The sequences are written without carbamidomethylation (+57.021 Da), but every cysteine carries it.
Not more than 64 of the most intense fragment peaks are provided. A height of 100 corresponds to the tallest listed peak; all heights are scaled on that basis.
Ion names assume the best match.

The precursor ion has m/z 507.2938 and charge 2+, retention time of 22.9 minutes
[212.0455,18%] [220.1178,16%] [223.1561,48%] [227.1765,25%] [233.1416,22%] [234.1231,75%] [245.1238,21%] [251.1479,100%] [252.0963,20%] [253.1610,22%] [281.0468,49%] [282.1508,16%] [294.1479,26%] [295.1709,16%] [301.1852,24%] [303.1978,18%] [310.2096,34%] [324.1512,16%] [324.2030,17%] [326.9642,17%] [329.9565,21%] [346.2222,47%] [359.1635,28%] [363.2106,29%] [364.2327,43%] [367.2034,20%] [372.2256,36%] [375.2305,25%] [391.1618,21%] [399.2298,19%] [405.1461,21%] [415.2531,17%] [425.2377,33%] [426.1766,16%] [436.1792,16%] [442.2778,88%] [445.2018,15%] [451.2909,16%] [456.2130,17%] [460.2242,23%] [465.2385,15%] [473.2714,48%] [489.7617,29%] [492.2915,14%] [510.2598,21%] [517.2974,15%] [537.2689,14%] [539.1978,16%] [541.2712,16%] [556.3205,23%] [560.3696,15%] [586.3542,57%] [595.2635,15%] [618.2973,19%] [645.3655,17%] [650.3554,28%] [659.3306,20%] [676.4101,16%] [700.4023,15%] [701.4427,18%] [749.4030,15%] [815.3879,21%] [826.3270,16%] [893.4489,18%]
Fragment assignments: 294.1479 y2 +M[Oxidation]K, 537.2689 y5 +TAA, 650.3554 y6 +L, 251.1479 b2 +LH, 364.2327 b3 +L, 301.1852 y3-CH4SO, 372.2256 y4-CH4SO, 473.2714 y5-CH4SO, 586.3542 y6-CH4SO, 233.1416 b2-H2O, 346.2222 b3-H2O, 425.2377 b8-H2O^2, 223.1561 a2, 391.1618 internal TAAM[Oxidation]
Plausible peptides: {"LHLLTAAM[Oxidation]K": "probable"}
Mods: oxidation on M8
Formula: C45H80N12O12S
Calculated monoisotopic mass: 1012.5739 Da
Error: -0.9 ppm
Bonds covered: 4 of 8
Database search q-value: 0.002
Precursor neutral mass: 1012.573 Da
Stretches of unproven order: L1-H2, T5-A7, M8-K9

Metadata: This sample is of Arabidopsis thaliana origin. Conditions of this sample: extract: IgG bead affinity purification, in-gel tryptic digest. Digestion: trypsin. Spectra from maXis.